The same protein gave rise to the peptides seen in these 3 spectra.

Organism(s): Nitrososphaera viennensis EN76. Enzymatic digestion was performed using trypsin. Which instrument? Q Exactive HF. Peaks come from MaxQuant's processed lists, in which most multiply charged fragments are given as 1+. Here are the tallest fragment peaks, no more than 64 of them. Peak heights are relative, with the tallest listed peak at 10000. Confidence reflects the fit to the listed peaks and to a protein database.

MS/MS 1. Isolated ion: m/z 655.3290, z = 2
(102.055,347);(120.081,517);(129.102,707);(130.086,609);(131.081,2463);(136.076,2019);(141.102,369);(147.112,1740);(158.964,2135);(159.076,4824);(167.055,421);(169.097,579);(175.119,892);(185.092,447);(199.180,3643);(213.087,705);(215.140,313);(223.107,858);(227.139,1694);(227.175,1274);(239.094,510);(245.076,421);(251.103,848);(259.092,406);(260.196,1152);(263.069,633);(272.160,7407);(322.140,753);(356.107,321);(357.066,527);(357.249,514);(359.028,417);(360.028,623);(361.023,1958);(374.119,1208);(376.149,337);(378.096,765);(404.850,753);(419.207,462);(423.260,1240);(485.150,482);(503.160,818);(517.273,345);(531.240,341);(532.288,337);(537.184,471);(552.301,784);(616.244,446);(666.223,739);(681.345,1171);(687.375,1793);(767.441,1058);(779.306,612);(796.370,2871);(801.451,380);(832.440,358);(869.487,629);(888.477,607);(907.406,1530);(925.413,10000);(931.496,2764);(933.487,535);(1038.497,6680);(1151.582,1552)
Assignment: SALIEDEEYLK (firm, 99%)
Peak annotations:
| m/z | ion |
|---|---|
| 147.112 | y1 |
| 260.196 | y2 |
| 423.260 | y3 |
| 552.301 | y4 |
| 681.345 | y5 |
| 796.370 | y6 |
| 925.413 | y7 |
| 1038.497 | y8 |
| 1151.582 | y9 |
| 159.076 | b2 |
| 272.160 | b3 |
| 129.102 | y1-H2O |
| 130.086 | y1-NH3 |
| 907.406 | y7-H2O |
| 131.081 | a2 |
| 199.180 | int LI-CO |
| 227.175 | int LI |
| 245.076 | int ED |
| 259.092 | int EE |
| 356.107 | int EDE-H2O |
| 374.119 | int EDE |
| 503.160 | int EDEE |
| 537.184 | int DEEY |
| 102.055 | imm(E) |
| 136.076 | imm(Y) |

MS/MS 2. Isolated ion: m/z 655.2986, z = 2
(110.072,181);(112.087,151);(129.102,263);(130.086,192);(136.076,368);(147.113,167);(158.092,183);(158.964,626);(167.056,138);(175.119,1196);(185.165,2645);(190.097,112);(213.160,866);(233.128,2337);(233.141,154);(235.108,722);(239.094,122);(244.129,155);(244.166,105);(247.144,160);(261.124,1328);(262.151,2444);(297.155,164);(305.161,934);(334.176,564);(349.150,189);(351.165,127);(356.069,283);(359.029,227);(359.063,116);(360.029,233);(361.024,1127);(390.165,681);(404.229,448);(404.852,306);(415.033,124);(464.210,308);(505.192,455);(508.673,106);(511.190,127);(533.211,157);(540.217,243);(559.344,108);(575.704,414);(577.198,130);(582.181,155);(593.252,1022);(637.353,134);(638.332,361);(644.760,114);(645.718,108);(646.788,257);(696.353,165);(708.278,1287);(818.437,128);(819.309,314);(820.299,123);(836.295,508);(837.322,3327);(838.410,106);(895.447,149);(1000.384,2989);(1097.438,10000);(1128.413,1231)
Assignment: VIPYEDESDSR (firm, 99%)
Peak annotations:
| m/z | ion |
|---|---|
| 175.119 | y1 |
| 262.151 | y2 |
| 464.210 | y4 |
| 593.252 | y5 |
| 708.278 | y6 |
| 837.322 | y7 |
| 1000.384 | y8 |
| 1097.438 | y9 |
| 213.160 | b2 |
| 158.092 | y1-NH3 |
| 819.309 | y7-H2O |
| 820.299 | y7-NH3 |
| 540.217 | y9-H2O²⁺ |
| 185.165 | a2 |
| 646.788 | parent-NH3²⁺ |
| 233.128 | int PY-CO |
| 261.124 | int PY |
| 390.165 | int PYE |
| 505.192 | int PYED |
| 112.087 | imm(R-NH3) |
| 136.076 | imm(Y) |

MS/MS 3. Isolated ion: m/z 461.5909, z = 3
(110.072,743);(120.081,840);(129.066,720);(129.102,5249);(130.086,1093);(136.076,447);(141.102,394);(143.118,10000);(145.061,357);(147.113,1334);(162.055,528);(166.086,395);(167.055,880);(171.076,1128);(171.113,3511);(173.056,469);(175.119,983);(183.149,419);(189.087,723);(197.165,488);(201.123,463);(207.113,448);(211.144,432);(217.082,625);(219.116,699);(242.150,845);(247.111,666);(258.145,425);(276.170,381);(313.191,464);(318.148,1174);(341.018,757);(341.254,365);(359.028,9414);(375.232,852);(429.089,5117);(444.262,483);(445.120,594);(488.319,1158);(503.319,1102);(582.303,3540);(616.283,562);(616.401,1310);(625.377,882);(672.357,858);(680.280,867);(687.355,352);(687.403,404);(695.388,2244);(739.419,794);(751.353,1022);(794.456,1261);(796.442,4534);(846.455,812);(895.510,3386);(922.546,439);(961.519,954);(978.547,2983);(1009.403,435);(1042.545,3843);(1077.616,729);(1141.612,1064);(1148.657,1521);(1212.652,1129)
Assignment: GIAVM[Oxidation]VGNHIVTR (firm, 99%)
Peak annotations:
| m/z | ion |
|---|---|
| 175.119 | y1 |
| 276.170 | y2 |
| 375.232 | y3 |
| 488.319 | y4 |
| 625.377 | y5 |
| 313.191 | y5²⁺ |
| 739.419 | y6 |
| 796.442 | y7 |
| 895.510 | y8 |
| 1042.545 | y9 |
| 1141.612 | y10 |
| 1212.652 | y11 |
| 171.113 | b2 |
| 242.150 | b3 |
| 978.547 | y9-CH4SO |
| 1077.616 | y10-CH4SO |
| 1148.657 | y11-CH4SO |
| 143.118 | a2 |
| 318.148 | int AVM[Oxidation] |
| 110.072 | imm(H) |

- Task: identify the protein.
  Uncharacterized protein (NVIE_005330, A0A060HDC1).

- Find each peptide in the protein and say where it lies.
  GIAVMVGNHIVTR (251-263), SALIEDEEYLK (292-302), VIPYEDESDSR (480-490).

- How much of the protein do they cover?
  The peptides cover 35 of the 565 residues, i.e. 6%.